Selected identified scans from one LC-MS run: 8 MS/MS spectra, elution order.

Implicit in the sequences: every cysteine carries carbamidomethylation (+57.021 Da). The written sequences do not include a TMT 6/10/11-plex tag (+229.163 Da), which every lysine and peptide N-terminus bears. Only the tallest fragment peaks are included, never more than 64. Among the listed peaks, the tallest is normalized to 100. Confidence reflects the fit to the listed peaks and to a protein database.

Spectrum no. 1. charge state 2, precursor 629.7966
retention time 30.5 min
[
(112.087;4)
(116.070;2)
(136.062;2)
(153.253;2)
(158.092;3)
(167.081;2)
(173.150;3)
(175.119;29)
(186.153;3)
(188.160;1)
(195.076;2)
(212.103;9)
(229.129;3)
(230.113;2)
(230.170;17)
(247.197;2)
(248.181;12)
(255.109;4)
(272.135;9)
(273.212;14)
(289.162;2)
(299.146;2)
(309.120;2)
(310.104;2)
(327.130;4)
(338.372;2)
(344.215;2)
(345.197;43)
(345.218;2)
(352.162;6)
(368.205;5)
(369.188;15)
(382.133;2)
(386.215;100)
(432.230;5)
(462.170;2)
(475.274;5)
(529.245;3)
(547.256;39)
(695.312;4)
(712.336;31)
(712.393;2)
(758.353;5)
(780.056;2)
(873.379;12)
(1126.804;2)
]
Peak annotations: 112.087 -> imm R-17 | 158.092 -> y_1-17 | 175.119 -> y_1 | 212.103 -> PN internal | 230.170 -> tag ion | 272.135 -> y_2-17 | 289.162 -> y_2 | 327.130 -> DPN internal | 345.197 -> b_1 | 368.205 -> y_3-18 | 369.188 -> y_3-17 | 386.215 -> y_3 | 432.230 -> b_2 | 529.245 -> b_3-18 | 547.256 -> b_3 | 695.312 -> y_6-17 | 712.336 -> y_6 | 758.353 -> b_5 | 873.379 -> b_6
Suggested sequence: N(deam)SDPNDPNR, 0.98
Error: -0.2 ppm | Protein: SRSF protein kinase 1 (SRPK1, Q96SB4) | Taxon: Homo sapiens

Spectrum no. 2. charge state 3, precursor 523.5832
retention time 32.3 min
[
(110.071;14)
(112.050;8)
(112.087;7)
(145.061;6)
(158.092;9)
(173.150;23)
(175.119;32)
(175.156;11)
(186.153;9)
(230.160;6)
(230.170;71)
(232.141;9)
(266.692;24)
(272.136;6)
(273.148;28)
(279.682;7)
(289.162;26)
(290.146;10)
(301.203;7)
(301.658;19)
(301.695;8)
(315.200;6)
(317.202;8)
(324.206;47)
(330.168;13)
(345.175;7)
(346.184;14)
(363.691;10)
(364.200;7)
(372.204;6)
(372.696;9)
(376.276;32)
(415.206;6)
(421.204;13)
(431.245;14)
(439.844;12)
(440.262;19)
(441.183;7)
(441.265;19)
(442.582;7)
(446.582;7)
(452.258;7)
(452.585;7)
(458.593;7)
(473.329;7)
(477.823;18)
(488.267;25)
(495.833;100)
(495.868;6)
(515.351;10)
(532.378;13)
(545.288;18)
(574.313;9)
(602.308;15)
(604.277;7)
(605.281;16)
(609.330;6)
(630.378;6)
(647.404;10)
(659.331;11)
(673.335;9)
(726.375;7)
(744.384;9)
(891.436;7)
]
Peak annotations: 112.087 -> imm R-17 | 158.092 -> y_1-17 | 175.119 -> y_1 | 232.141 -> y_2 | 273.148 -> y_7^2 | 301.658 -> y_8^2 | 317.202 -> b_1 | 330.168 -> y_9^2 | 431.245 -> b_3 | 488.267 -> b_4 | 545.288 -> y_7 | 602.308 -> y_8 | 659.331 -> y_9
Suggested sequence: SGGGS(ph)ALAGGAGGGAGR, 0.99
Error: -1.9 ppm | Protein: Polypeptide N-acetylgalactosaminyltransferase 2 (GALNT2, Q10471) | Taxon: Homo sapiens | Cleavage: one end was not made by the enzyme

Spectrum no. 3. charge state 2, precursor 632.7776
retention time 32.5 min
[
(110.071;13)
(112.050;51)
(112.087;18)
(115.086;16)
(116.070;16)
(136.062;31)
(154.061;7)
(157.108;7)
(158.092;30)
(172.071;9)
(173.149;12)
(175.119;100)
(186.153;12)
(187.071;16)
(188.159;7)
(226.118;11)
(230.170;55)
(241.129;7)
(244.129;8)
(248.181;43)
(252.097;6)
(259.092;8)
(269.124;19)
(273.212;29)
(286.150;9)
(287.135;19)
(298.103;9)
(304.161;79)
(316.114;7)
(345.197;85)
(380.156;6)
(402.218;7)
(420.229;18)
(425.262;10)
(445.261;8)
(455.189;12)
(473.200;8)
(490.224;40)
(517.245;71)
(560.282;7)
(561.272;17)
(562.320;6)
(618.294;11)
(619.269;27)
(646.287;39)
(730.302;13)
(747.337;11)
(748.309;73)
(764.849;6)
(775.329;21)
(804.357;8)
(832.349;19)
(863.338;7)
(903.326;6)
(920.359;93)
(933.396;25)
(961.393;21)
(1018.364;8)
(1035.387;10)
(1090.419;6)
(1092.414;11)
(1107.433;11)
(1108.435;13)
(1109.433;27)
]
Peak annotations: 112.087 -> imm R-17 | 157.108 -> y_1-18 | 158.092 -> y_1-17 | 175.119 -> y_1 | 187.071 -> EG internal | 230.170 -> tag ion | 259.092 -> EE internal | 286.150 -> y_2-18 | 287.135 -> y_2-17 | 298.103 -> EEG-18 internal | 304.161 -> y_2 | 316.114 -> EEG internal | 345.197 -> b_1 | 402.218 -> b_2 | 473.200 -> y_4-17 | 490.224 -> y_4 | 517.245 -> b_3 | 618.294 -> a_4 | 619.269 -> y_5 | 646.287 -> b_4 | 730.302 -> y_6-18 | 747.337 -> a_5 | 748.309 -> y_6 | 775.329 -> b_5 | 804.357 -> a_6 | 832.349 -> b_6 | 863.338 -> y_7 | 903.326 -> y_8-17 | 920.359 -> y_8 | 933.396 -> a_7 | 961.393 -> b_7
Suggested sequence: N(deam)GN(deam)EEGEER, 0.99
Error: -0.9 ppm

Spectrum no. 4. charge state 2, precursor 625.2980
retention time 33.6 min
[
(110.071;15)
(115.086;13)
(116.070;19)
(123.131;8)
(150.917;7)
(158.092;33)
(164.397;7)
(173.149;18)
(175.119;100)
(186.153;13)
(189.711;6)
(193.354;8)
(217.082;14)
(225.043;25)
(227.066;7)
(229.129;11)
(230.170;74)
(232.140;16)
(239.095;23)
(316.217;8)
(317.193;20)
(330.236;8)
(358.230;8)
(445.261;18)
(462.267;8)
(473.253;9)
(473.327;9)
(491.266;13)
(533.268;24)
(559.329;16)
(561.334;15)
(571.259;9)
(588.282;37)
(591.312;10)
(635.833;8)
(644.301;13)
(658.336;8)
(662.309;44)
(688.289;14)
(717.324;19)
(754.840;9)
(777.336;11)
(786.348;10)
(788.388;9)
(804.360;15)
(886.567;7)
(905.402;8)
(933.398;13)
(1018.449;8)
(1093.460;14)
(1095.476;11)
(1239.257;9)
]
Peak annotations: 158.092 -> y_1-17 | 175.119 -> y_1 | 217.082 -> ES internal | 229.129 -> y_2-17 | 230.170 -> tag ion | 316.217 -> a_1 | 317.193 -> y_3 | 445.261 -> a_2 | 473.253 -> b_2 | 533.268 -> y_5 | 571.259 -> b_3-17 | 588.282 -> b_3 | 644.301 -> y_6-18 | 662.309 -> y_6 | 717.324 -> b_4 | 777.336 -> y_7 | 786.348 -> b_5-18 | 804.360 -> b_5 | 905.402 -> a_6 | 933.398 -> b_6
Suggested sequence: NEN(deam)ESEAAR, 0.99
Error: +2.3 ppm | Protein: Vacuolar protein sorting-associated protein 4A (VPS4A, Q9UN37) | Taxon: Homo sapiens

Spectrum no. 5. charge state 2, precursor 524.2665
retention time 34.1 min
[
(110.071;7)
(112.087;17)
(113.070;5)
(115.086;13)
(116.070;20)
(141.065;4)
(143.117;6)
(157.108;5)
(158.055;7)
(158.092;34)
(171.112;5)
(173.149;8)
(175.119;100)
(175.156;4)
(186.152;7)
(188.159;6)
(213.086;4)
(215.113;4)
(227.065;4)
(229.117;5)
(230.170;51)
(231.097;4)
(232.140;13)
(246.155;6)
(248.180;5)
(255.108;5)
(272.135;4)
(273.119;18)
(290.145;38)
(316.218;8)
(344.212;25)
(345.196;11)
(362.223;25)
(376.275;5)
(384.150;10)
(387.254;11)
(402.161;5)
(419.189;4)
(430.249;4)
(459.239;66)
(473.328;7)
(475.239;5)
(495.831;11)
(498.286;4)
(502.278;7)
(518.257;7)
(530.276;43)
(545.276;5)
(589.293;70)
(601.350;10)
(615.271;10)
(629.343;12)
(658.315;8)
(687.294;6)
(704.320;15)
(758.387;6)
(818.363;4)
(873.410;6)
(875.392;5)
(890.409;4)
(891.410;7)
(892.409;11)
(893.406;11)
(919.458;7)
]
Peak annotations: 112.087 -> imm R-17 | 143.117 -> AV-28 internal | 157.108 -> y_1-18 | 158.092 -> y_1-17 | 171.112 -> AV internal | 175.119 -> y_1 | 229.117 -> VE internal | 230.170 -> tag ion | 272.135 -> y_2-18 | 273.119 -> y_2-17 | 290.145 -> y_2 | 316.218 -> a_1 | 344.212 -> b_1 | 402.161 -> y_3-17 | 419.189 -> y_3 | 459.239 -> b_2 | 502.278 -> a_3 | 518.257 -> y_4 | 530.276 -> b_3 | 589.293 -> y_5 | 601.350 -> a_4 | 629.343 -> b_4 | 687.294 -> y_6-17 | 704.320 -> y_6 | 758.387 -> b_5 | 873.410 -> b_6
Suggested sequence: NN(deam)AVEDR, 0.99
Error: -1.0 ppm | Protein: CUGBP Elav-like family member 1 (CELF1, Q92879) | Taxon: Homo sapiens

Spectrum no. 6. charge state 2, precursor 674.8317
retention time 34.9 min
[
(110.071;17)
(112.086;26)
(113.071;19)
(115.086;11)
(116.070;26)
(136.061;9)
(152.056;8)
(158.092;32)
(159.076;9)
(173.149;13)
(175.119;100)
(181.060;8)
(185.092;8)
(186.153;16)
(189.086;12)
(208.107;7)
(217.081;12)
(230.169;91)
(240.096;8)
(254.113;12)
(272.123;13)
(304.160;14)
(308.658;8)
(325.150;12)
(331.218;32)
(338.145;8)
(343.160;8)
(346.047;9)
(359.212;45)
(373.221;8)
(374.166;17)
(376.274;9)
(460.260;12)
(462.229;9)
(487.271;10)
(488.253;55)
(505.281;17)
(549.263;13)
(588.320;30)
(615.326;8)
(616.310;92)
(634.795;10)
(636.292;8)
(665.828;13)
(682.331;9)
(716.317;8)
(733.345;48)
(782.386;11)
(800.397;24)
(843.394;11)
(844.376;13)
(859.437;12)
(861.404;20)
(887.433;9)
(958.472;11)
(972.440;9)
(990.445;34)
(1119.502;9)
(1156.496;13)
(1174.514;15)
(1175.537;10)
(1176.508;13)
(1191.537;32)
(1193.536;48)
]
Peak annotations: 112.086 -> imm R-17 | 158.092 -> y_1-17 | 159.076 -> SA internal | 175.119 -> y_1 | 185.092 -> PS internal | 189.086 -> SE-28 internal | 217.081 -> SE internal | 230.169 -> tag ion | 254.113 -> PSS-18 internal | 272.123 -> PSS internal | 304.160 -> y_2 | 331.218 -> a_1 | 343.160 -> PSSA internal | 359.212 -> b_1 | 374.166 -> y_3-17 | 460.260 -> a_2 | 462.229 -> y_4 | 488.253 -> b_2 | 549.263 -> y_5 | 588.320 -> a_3 | 616.310 -> b_3 | 636.292 -> y_6 | 665.828 -> p-18^2 | 716.317 -> y_7-17 | 733.345 -> y_7 | 782.386 -> b_5-18 | 800.397 -> b_5 | 843.394 -> y_8-18 | 844.376 -> y_8-17 | 859.437 -> a_6 | 861.404 -> y_8 | 887.433 -> b_6 | 958.472 -> b_7 | 972.440 -> y_9-18 | 990.445 -> y_9
Suggested sequence: EQ(deam)QPSSASER, 0.99
Error: +1.4 ppm | Protein: Nucleoprotein TPR (TPR, P12270) | Taxon: Homo sapiens

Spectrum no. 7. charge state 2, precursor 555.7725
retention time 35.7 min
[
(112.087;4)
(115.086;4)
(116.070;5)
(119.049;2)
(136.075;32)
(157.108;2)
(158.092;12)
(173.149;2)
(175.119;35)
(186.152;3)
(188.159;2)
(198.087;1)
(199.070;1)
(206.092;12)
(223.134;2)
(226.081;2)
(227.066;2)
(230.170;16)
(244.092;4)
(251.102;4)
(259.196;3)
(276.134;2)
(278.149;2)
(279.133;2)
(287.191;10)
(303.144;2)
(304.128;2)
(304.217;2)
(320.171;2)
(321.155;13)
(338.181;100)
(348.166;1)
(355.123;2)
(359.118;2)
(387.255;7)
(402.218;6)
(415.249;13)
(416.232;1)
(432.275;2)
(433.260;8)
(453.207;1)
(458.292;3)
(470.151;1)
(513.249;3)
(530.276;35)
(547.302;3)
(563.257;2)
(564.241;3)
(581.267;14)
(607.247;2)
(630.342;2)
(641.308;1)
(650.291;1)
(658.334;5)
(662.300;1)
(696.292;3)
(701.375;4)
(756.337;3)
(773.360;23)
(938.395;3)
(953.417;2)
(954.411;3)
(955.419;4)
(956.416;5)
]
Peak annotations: 112.087 -> imm R-17 | 136.075 -> imm Y | 157.108 -> y_1-18 | 158.092 -> y_1-17 | 175.119 -> y_1 | 230.170 -> tag ion | 244.092 -> QN(deam) internal | 259.196 -> a_1 | 287.191 -> b_1 | 320.171 -> y_2-18 | 321.155 -> y_2-17 | 338.181 -> y_2 | 359.118 -> N(deam)QD internal | 387.255 -> a_2 | 415.249 -> b_2 | 453.207 -> y_3 | 513.249 -> b_3-17 | 530.276 -> b_3 | 563.257 -> y_4-18 | 564.241 -> y_4-17 | 581.267 -> y_4 | 630.342 -> a_4 | 641.308 -> b_4-17 | 658.334 -> b_4 | 696.292 -> y_5 | 756.337 -> b_5-17 | 773.360 -> b_5
Suggested sequence: GQN(deam)QDYR, 0.99
Error: +0.0 ppm | Protein: Nucleolin (NCL, P19338) | Taxon: Homo sapiens

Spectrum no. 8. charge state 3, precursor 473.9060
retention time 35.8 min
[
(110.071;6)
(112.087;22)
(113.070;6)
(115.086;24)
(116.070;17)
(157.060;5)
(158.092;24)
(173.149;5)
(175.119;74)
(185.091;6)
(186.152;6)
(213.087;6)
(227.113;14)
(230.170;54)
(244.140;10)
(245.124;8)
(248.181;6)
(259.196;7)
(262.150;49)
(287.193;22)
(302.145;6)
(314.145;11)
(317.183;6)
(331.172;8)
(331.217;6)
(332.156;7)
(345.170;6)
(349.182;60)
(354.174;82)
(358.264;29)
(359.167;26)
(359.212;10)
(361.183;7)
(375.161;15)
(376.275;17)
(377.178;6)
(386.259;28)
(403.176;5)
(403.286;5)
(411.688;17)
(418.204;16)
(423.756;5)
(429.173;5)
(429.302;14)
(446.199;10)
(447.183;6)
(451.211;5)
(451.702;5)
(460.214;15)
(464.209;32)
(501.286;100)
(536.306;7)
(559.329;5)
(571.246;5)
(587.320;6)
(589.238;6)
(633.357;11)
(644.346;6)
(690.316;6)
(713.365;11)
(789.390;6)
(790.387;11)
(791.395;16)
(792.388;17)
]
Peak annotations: 112.087 -> imm R-17 | 158.092 -> y_1-17 | 175.119 -> y_1 | 185.091 -> DP-28 internal | 213.087 -> DP internal | 230.170 -> tag ion | 244.140 -> y_2-18 | 245.124 -> y_2-17 | 259.196 -> a_1 | 262.150 -> y_2 | 287.193 -> b_1 | 302.145 -> y_5-17^2 | 331.172 -> y_3-18 | 332.156 -> y_3-17 | 345.170 -> y_6-18^2 | 349.182 -> y_3 | 354.174 -> y_6^2 | 358.264 -> a_2 | 359.167 -> N(deam)SR internal | 386.259 -> b_2 | 403.176 -> y_7-17^2 | 411.688 -> y_7^2 | 446.199 -> y_4-18 | 447.183 -> y_4-17 | 451.211 -> y_8-18^2 | 451.702 -> y_8-17^2 | 460.214 -> y_8^2 | 464.209 -> y_4 | 501.286 -> b_3 | 571.246 -> PN(deam)SRN(deam) internal | 690.316 -> y_6-17 | 713.365 -> b_5
Suggested sequence: GVDPN(deam)SRN(deam)SSR, 0.99
Error: +0.6 ppm | Protein: Jupiter microtubule associated homolog 1 (JPT1, Q9UK76) | Taxon: Homo sapiens

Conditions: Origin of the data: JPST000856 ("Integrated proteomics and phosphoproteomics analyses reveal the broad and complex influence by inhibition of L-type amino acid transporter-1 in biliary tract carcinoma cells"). This sample is of Homo sapiens origin. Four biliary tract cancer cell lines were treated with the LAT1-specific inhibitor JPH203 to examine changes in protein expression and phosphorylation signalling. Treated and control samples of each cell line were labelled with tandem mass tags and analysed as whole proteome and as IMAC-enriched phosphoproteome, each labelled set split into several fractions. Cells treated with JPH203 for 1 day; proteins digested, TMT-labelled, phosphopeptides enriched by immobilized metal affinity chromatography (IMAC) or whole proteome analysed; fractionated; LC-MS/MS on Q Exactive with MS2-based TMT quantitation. Experimental condition: strain: KKU-055; material: biliary tract cancer cells; extract: whole proteome. The protease here was trypsin. The peptides were measured on Q Exactive.